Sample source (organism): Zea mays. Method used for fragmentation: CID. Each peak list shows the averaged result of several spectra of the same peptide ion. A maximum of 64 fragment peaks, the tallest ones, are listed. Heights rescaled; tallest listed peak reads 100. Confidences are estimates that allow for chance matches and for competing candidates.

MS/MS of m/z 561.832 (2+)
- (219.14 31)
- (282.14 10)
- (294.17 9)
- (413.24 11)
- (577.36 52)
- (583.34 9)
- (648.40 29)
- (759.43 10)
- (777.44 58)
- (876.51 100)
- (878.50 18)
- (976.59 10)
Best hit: FVVEAVALFK
Confidence in the match: almost certain
Formula: C56H87N11O13 | Calculated monoisotopic mass: 1121.6485 Da
Ion assignments: 876.51 [y8] | 777.44 [y7] | 577.36 [y5] | 219.14 [a2] | 648.40 [y6] | 759.43 [y7-H2O] | 294.17 [y2]